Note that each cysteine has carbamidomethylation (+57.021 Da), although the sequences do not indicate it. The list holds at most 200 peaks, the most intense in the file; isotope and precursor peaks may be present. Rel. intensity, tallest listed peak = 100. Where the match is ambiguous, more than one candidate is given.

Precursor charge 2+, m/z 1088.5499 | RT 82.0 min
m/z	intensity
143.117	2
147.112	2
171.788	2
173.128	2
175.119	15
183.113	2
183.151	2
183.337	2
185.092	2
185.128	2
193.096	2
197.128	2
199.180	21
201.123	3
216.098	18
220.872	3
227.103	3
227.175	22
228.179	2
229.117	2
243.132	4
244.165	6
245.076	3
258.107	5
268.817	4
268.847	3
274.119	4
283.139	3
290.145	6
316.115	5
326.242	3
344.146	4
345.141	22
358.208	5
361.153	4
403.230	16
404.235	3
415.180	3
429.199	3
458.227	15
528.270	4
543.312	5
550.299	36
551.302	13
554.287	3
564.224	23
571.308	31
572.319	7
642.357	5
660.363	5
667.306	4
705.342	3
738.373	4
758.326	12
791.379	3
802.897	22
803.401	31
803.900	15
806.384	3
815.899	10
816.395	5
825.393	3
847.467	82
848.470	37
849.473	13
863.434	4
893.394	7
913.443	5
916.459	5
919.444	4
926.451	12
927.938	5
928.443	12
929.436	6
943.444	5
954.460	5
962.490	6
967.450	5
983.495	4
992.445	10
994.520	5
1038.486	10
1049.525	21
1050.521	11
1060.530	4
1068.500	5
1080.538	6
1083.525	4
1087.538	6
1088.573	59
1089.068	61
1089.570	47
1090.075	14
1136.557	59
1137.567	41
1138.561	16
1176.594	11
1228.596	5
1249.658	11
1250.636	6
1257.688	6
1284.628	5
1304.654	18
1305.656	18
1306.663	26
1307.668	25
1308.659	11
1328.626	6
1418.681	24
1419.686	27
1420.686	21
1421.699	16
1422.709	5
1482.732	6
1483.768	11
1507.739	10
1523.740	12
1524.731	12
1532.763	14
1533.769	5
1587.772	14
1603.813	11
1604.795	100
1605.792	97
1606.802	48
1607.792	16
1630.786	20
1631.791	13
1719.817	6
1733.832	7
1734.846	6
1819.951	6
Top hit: LLSQEPSNGISSDPTVFLDR picked at isotope +1 [good, 90%]
Formula: C94H151N25O34
Calculated monoisotopic mass: 2174.0855 Da
Share of listed intensity explained: 56%
Source protein: Transportin-3 (TNPO3, Q9Y5L0)
Position in protein: 595-614
Organism: Homo sapiens
Observed mass: 2175.085 Da (M+1 peak)
Ions assigned:
y15+: 1604.795
y15+ isotope: 1605.792
y7+: 847.467
y10+: 1136.557
y15+ 2nd isotope: 1606.802
y10+ isotope: 1137.567
y7+ isotope: 848.470
y4+: 550.299
b5+: 571.308
y15++ isotope: 803.401
y12+: 1306.663
y12+ isotope: 1307.668
y15++: 802.897
b2+: 227.175
SQE internal: 345.141
y9+: 1049.525
a2+: 199.180
SQ internal: 216.098
y10+ 2nd isotope: 1138.561
y3+: 403.230
y15+ 3rd isotope: 1607.792
y15++ 2nd isotope: 803.900
LSQE internal: 458.227
y1+: 175.119
y15-NH3+: 1587.772
y7+ 2nd isotope: 849.473
y4+ isotope: 551.302
b9+: 926.451
y9+ isotope: 1050.521
y14+: 1507.739
y16+: 1733.832
b13+: 1328.626
y2+: 290.145
y16+ isotope: 1734.846
y8+: 962.490
a5+: 543.312
QE internal: 258.107
b7-NH3+: 738.373
LS internal: 201.123
b5-NH3+: 554.287
y3+ isotope: 404.235
EP internal: 227.103
LS-CO internal: 173.128
LD internal: 229.117
b2+ isotope: 228.179
PS internal: 185.092
LS-H2O internal: 183.113

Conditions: The biological source of the sample is Homo sapiens. Experimental condition: strain: NB4; material: cells; medium: RPMI-1640; method: label-free nanoLC-MS/MS, Q Exactive, Top10 HCD. Proteolysis: trypsin. Peptides were fragmented with HCD.